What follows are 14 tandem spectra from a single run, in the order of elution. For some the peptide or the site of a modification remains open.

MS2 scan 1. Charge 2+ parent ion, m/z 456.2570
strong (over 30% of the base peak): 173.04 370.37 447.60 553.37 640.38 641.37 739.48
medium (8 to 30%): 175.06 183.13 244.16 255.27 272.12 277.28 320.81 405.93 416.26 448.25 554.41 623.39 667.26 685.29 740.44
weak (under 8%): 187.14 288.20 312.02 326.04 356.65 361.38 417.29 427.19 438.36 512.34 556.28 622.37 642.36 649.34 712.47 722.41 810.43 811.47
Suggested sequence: TAVSHQLR (prob. 50%) / TAVSHQIR (prob. 50%)
The sequence fits with Ile and with Leu.
Annotated peaks, assuming the first: 173.04 = b(2) | 175.06 = y(1) | 244.16 = a(3) | 272.12 = b(3) | 277.28 = y(4)^2 | 288.20 = y(2) | 320.81 = y(5)^2 | 370.37 = y(6)^2 | 405.93 = y(7)^2 | 416.26 = y(3) | 417.29 = y(3) iso1 | 447.60 = parent-18^2 | 553.37 = y(4) | 554.41 = y(4) iso1 | 622.37 = y(5)-18 | 623.39 = y(5)-17 | 640.38 = y(5) | 641.37 = y(5) iso1 | 722.41 = y(6)-17 | 739.48 = y(6) | 740.44 = y(6) iso1 | 810.43 = y(7)

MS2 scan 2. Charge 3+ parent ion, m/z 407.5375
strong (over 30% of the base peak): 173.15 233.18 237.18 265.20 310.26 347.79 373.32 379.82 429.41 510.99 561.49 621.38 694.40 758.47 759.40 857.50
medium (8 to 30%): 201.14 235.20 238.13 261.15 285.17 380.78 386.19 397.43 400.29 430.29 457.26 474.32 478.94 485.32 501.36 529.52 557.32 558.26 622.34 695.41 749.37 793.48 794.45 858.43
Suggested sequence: VTYVHM[Oxidation]TPEK (prob. 99%)
PTMs: oxidation on M6
Cleavages seen: 7 of 9
Annotated peaks: 173.15 = a(2) | 201.14 = b(2) | 373.32 = y(3) | 379.82 = y(6)^2 | 429.41 = y(7)^2 | 457.26 = y(4)-17 | 474.32 = y(4) | 510.99 = y(8)^2 | 561.49 = y(9)^2 | 621.38 = y(5) | 622.34 = y(5) iso1 | 758.47 = y(6) | 759.40 = y(6) iso1 | 857.50 = y(7) | 858.43 = y(7) iso1

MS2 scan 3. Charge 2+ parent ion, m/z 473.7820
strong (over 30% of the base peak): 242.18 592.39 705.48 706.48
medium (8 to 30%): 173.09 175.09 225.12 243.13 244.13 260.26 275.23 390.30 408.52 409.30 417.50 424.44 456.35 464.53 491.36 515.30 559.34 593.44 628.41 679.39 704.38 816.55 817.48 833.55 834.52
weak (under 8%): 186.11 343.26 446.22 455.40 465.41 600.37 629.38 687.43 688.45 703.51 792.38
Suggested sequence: IQITTDKK (prob. 99%)
PTMs: none
Cleavages seen: 6 of 7
Annotated peaks: 225.12 = b(2)-17 | 242.18 = b(2) | 275.23 = y(2) | 390.30 = y(3) | 417.50 = y(7)^2 | 456.35 = b(4) | 491.36 = y(4) | 592.39 = y(5) | 593.44 = y(5) iso1 | 687.43 = y(6)-18 | 705.48 = y(6) | 706.48 = y(6) iso1 | 833.55 = y(7) | 834.52 = y(7) iso1

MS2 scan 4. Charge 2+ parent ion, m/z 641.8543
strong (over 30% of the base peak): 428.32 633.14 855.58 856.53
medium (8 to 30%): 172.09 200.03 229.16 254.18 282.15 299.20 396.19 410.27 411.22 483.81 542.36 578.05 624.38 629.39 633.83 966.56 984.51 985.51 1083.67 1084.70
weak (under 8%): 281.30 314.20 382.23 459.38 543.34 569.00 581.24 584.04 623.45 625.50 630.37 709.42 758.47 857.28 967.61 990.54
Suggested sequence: QAVEPESPGLKK (prob. 99%)
PTMs: none
Cleavages seen: 7 of 11
Annotated peaks: 172.09 = a(2) | 200.03 = b(2) | 281.30 = b(3)-18 | 282.15 = b(3)-17 | 299.20 = b(3) | 410.27 = b(4)-18 | 428.32 = b(4) or y(8)^2 | 483.81 = y(9)-18^2 | 542.36 = y(5) | 543.34 = y(5) iso1 | 578.05 = y(11)^2 | 629.39 = y(6) | 630.37 = y(6) iso1 | 633.14 = parent-18^2 | 633.83 = parent-17^2 | 758.47 = y(7) | 855.58 = y(8) | 856.53 = y(8) iso1 | 966.56 = y(9)-18 | 984.51 = y(9) | 985.51 = y(9) iso1 | 990.54 = b(10)-18 | 1083.67 = y(10) | 1084.70 = y(10) iso1

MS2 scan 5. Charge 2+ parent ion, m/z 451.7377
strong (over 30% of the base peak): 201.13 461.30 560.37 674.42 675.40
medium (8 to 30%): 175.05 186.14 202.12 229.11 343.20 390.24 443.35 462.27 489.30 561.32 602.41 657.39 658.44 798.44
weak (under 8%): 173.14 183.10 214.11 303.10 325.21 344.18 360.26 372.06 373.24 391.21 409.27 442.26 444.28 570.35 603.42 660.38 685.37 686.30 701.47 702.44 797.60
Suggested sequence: DLNVASQR (prob. 99%)
PTMs: none
Cleavages seen: 6 of 7
Annotated peaks: 175.05 = y(1) | 201.13 = a(2) | 229.11 = b(2) | 303.10 = y(2) | 325.21 = b(3)-18 | 343.20 = b(3) | 373.24 = y(3)-17 | 390.24 = y(3) | 391.21 = y(3) iso1 | 442.26 = b(4) | 461.30 = y(4) | 462.27 = y(4) iso1 | 560.37 = y(5) | 561.32 = y(5) iso1 | 657.39 = y(6)-17 | 658.44 = y(6)-17 iso1 | 674.42 = y(6) | 675.40 = y(6) iso1

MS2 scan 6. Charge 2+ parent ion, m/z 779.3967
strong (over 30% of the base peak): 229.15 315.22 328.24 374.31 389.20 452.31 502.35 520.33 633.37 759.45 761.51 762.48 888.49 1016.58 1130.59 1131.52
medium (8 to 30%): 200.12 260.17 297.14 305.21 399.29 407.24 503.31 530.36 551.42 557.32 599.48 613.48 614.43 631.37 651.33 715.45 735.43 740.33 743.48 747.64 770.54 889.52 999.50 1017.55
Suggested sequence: LSNLNQEQQENIK (prob. 99%)
PTMs: none
Cleavages seen: 9 of 12
Annotated peaks: 260.17 = y(2) | 297.14 = b(3)-18 | 315.22 = b(3) | 374.31 = y(3) | 503.31 = y(4) | 613.48 = y(10)-18^2 or y(5)-18 | 631.37 = y(5) | 759.45 = y(6) | 770.54 = parent-18^2 | 888.49 = y(7) | 889.52 = y(7) iso1 | 999.50 = y(8)-17 | 1016.58 = y(8) | 1017.55 = y(8) iso1 | 1130.59 = y(9) | 1131.52 = y(9) iso1

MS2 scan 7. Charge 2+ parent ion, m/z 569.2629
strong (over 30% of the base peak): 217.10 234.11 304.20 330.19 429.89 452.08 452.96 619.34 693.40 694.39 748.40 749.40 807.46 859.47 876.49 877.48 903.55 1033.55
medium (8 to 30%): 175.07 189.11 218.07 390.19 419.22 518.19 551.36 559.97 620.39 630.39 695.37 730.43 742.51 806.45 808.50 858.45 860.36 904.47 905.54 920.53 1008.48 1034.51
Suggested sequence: NFQETVDER (prob. 99%)
PTMs: none
Cleavages seen: 7 of 8
Annotated peaks: 175.07 = y(1) | 234.11 = a(2) | 304.20 = y(2) | 390.19 = b(3) | 419.22 = y(3) | 518.19 = y(4) | 619.34 = y(5) | 730.43 = y(6)-18 | 748.40 = y(6) | 749.40 = y(6) iso1 | 806.45 = a(7) | 858.45 = y(7)-18 | 876.49 = y(7) | 877.48 = y(7) iso1

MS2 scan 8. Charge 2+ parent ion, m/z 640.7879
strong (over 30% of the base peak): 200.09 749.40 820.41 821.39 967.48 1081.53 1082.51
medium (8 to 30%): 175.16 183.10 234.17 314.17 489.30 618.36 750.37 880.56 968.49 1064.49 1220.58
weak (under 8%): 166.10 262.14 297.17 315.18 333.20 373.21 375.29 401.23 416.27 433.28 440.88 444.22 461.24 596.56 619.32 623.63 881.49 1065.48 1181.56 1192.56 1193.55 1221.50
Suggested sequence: AQNFAMENAER (prob. 99%)
PTMs: none
Cleavages seen: 8 of 10
Annotated peaks: 175.16 = y(1) | 183.10 = b(2)-17 | 200.09 = b(2) | 297.17 = b(3)-17 | 314.17 = b(3) | 375.29 = y(3) | 433.28 = a(4) | 444.22 = b(4)-17 | 461.24 = b(4) | 489.30 = y(4) | 618.36 = y(5) | 619.32 = y(5) iso1 | 749.40 = y(6) | 750.37 = y(6) iso1 | 820.41 = y(7) | 821.39 = y(7) iso1 | 967.48 = y(8) | 968.49 = y(8) iso1 | 1064.49 = y(9)-17 | 1065.48 = y(9)-17 iso1 | 1081.53 = y(9) | 1082.51 = y(9) iso1 | 1192.56 = y(10)-17 | 1193.55 = y(10)-17 iso1

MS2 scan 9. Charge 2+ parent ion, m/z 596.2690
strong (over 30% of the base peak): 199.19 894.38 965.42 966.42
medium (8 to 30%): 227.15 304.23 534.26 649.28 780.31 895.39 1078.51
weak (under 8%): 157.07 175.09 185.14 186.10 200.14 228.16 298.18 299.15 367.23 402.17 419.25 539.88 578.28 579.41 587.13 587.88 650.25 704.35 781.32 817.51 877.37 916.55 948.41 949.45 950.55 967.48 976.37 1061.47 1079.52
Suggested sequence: LLANMDDDER (prob. 99%)
PTMs: none
Cleavages seen: 9 of 9
Annotated peaks: 157.07 = y(1)-18 | 175.09 = y(1) | 199.19 = a(2) | 227.15 = b(2) | 298.18 = b(3) | 304.23 = y(2) | 402.17 = y(3)-17 | 419.25 = y(3) | 534.26 = y(4) | 539.88 = y(9)^2 | 649.28 = y(5) | 650.25 = y(5) iso1 | 780.31 = y(6) | 781.32 = y(6) iso1 | 877.37 = y(7)-17 | 894.38 = y(7) | 895.39 = y(7) iso1 | 948.41 = y(8)-17 | 949.45 = y(8)-17 iso1 | 965.42 = y(8) | 966.42 = y(8) iso1 | 1061.47 = y(9)-17 | 1078.51 = y(9) | 1079.52 = y(9) iso1

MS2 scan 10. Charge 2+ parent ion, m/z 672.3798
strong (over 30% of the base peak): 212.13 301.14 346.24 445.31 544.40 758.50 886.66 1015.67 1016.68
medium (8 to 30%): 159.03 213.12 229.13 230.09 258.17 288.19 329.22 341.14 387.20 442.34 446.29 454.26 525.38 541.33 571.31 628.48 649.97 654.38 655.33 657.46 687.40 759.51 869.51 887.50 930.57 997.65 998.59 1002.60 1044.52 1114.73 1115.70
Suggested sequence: ASAVEQTLVVGAAK (prob. 99%)
PTMs: none
Cleavages seen: 9 of 13
Annotated peaks: 159.03 = b(2) | 212.13 = b(3)-18 | 230.09 = b(3) | 301.14 = a(4) | 329.22 = b(4) | 346.24 = y(4) | 445.31 = y(5) | 446.29 = y(5) iso1 | 544.40 = y(6) | 657.46 = y(7) | 687.40 = b(7) | 758.50 = y(8) | 759.51 = y(8) iso1 | 869.51 = y(9)-17 | 886.66 = y(9) | 887.50 = y(9) iso1 | 997.65 = y(10)-18 | 1015.67 = y(10) | 1016.68 = y(10) iso1 | 1114.73 = y(11) | 1115.70 = y(11) iso1

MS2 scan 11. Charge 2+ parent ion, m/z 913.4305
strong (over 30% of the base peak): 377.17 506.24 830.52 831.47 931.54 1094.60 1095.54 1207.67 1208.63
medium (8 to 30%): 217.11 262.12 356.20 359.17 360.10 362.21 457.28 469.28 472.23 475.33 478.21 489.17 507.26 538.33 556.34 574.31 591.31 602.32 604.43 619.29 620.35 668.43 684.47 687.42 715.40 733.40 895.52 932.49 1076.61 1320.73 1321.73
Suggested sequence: M[Oxidation]NDELLYTPEEISQK (prob. 99%)
PTMs: oxidation on M1
Cleavages seen: 11 of 14
Annotated peaks: 262.12 = b(2) | 359.17 = b(3)-18 | 360.10 = b(3)-17 | 362.21 = y(3) | 377.17 = b(3) | 457.28 = y(4)-18 or y(8)-18^2 | 475.33 = y(4) | 478.21 = a(4) | 489.17 = b(4)-17 | 506.24 = b(4) | 507.26 = b(4) iso1 | 591.31 = a(5) | 602.32 = b(5)-17 | 604.43 = y(5) | 619.29 = b(5) | 715.40 = b(6)-17 or y(6)-18 | 733.40 = y(6) | 830.52 = y(7) | 831.47 = y(7) iso1 | 895.52 = b(7) | 931.54 = y(8) | 932.49 = y(8) iso1 | 1076.61 = y(9)-18 or b(9)-17 | 1094.60 = y(9) | 1095.54 = y(9) iso1 | 1207.67 = y(10) | 1208.63 = y(10) iso1 | 1320.73 = y(11) | 1321.73 = y(11) iso1

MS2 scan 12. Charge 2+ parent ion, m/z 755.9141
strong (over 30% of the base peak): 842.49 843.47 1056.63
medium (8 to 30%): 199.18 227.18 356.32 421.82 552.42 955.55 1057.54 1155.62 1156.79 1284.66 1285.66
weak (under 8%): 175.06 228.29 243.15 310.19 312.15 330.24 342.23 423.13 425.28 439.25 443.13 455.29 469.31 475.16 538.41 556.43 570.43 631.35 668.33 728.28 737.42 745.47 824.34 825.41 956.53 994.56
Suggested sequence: LLEVTLPNGVANDR (prob. 99%)
PTMs: none
Cleavages seen: 9 of 13
Annotated peaks: 175.06 = y(1) | 199.18 = a(2) | 227.18 = b(2) | 356.32 = b(3) | 421.82 = y(8)^2 | 455.29 = b(4) | 475.16 = y(4) | 538.41 = b(5)-18 | 556.43 = b(5) | 631.35 = y(6) | 745.47 = y(7) | 825.41 = y(8)-17 | 842.49 = y(8) | 843.47 = y(8) iso1 | 955.55 = y(9) | 956.53 = y(9) iso1 | 1056.63 = y(10) | 1057.54 = y(10) iso1 | 1155.62 = y(11) | 1156.79 = y(11) iso1 | 1284.66 = y(12) | 1285.66 = y(12) iso1

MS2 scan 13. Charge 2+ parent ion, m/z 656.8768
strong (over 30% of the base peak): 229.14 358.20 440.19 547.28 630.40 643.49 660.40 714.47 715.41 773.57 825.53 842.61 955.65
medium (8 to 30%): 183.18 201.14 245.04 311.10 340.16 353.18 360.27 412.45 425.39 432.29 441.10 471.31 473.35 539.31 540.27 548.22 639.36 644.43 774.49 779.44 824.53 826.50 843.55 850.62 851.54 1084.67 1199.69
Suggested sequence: LDELQAGLLNVK (prob. 99%)
PTMs: none
Cleavages seen: 8 of 11
Annotated peaks: 201.14 = a(2) | 229.14 = b(2) | 340.16 = b(3)-18 | 358.20 = b(3) | 360.27 = y(3) | 471.31 = b(4) | 473.35 = y(4) | 643.49 = y(6) | 644.43 = y(6) iso1 | 714.47 = y(7) | 715.41 = y(7) iso1 | 824.53 = y(8)-18 | 825.53 = y(8)-17 | 826.50 = y(8)-17 iso1 | 842.61 = y(8) | 843.55 = y(8) iso1 | 955.65 = y(9) | 1084.67 = y(10) | 1199.69 = y(11)

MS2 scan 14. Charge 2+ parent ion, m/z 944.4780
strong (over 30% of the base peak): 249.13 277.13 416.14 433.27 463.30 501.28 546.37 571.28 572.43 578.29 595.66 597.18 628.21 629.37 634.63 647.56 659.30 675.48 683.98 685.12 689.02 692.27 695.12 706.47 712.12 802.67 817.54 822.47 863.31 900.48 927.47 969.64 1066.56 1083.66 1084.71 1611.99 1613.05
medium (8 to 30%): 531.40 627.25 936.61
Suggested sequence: YIADNDINFYIINATK (prob. 99%)
PTMs: none
Cleavages seen: 10 of 15
Annotated peaks: 249.13 = a(2) | 277.13 = b(2) | 433.27 = y(4) | 463.30 = b(4) | 546.37 = y(5) | 659.30 = y(6) | 692.27 = b(6) | 822.47 = y(7) | 863.31 = y(15)^2 | 969.64 = y(8) | 1066.56 = b(9) | 1083.66 = y(9) | 1084.71 = y(9) iso1 | 1611.99 = y(14) | 1613.05 = y(14) iso1

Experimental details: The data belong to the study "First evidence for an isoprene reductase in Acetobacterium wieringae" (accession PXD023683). Peptides were generated by digestion with trypsin. Fragmentation by HCD; spectra measured on Orbitrap Fusion Lumos. Fragment m/z values are accurate only to about 0.5.